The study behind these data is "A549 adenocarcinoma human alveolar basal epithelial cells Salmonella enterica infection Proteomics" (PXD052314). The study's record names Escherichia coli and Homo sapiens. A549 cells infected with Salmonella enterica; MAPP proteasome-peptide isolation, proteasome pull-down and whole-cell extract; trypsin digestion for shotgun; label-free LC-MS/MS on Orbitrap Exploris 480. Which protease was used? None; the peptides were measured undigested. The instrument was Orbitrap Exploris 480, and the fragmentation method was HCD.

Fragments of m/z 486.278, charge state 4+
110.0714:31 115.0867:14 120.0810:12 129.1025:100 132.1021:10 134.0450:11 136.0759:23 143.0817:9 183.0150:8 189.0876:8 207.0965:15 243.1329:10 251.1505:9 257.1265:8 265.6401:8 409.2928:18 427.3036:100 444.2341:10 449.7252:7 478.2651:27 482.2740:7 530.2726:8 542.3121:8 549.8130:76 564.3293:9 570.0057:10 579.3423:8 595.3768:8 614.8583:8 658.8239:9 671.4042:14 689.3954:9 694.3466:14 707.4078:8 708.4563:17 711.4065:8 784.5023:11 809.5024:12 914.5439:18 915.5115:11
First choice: KTYHALSNLPKARAALTS
ID confidence: 90%
Calculated mass: 1941.0796 Da | Intensity explained: 23% | Species: Homo sapiens | Order taken from the database: K1-H4, S7-L9, P10-K11, A12-L16, T17-S18
Annotation:
110.0714 31 immonium H
115.0867 14 ?
120.0810 12 ?
129.1025 100 ?
132.1021 10 ?
134.0450 11 ?
136.0759 23 immonium Y
143.0817 9 ?
183.0150 8 ?
189.0876 8 y2-H2O
207.0965 15 y2
243.1329 10 ?
251.1505 9 ?
257.1265 8 b4-NH3 2+
265.6401 8 b4 2+
409.2928 18 ?
427.3036 100 ?
444.2341 10 ?
449.7252 7 b8-NH3 2+
478.2651 27 ?
482.2740 7 ?
530.2726 8 b4
542.3121 8 ?
549.8130 76 ?
564.3293 9 ?
570.0057 10 ?
579.3423 8 b16 3+
595.3768 8 ?
614.8583 8 y12 2+
658.8239 9 ?
671.4042 14 y13 2+
689.3954 9 y7
694.3466 14 ?
707.4078 8 ?
708.4563 17 ?
711.4065 8 ?
784.5023 11 ?
809.5024 12 ?
914.5439 18 y9
915.5115 11 ?